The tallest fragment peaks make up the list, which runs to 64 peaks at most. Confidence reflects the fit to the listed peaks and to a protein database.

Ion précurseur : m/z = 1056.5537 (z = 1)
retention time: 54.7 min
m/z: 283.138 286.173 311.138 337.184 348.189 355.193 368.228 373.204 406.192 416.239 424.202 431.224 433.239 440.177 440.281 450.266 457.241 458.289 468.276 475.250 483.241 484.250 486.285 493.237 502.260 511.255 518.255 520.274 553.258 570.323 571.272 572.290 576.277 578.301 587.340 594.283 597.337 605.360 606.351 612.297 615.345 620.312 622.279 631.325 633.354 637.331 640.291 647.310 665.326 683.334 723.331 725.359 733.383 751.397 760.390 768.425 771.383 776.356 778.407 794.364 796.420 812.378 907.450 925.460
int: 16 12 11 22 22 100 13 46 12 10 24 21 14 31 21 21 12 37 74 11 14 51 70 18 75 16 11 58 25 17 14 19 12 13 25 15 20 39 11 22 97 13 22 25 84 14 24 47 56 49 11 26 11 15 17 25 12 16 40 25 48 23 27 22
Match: TAISLFYEL - confident
Calculated monoisotopic mass: 1055.5539 Da
Precursor mass error: -7.1 ppm
Bond coverage: 6 of 8
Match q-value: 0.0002
Protein: Elongation factor 2 (EEF2, P13639)
Location: 73-81
Residues the ladder does not order: T1-I3
Annotation: 424.202 (y3); 571.272 (y4); 771.383 (y6); 286.173 (b3); 373.204 (b4); 486.285 (b5); 633.354 (b6); 796.420 (b7); 925.460 (b8); 406.192 (y3-H2O); 553.258 (y4-H2O); 355.193 (b4-H2O); 468.276 (b5-H2O); 615.345 (b6-H2O); 778.407 (b7-H2O); 907.450 (b8-H2O); 458.289 (a5); 605.360 (a6); 768.425 (a7); 348.189 (internal SLF); 440.177 (internal FYE); 511.255 (internal SLFY)

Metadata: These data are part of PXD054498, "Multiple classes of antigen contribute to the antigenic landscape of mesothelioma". The sample derives from Homo sapiens. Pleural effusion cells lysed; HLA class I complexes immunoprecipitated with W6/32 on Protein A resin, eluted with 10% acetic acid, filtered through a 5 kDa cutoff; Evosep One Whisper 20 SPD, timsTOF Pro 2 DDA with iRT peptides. Sample details: material: pleural effusion cells; clinical group: epithelioid malignant pleural mesothelioma; extract: HLA class I peptides (W6/32 immunoprecipitation). The peptides went into the measurement without being digested by a protease. MS/MS acquired on Bruker Daltonics timsTOF series.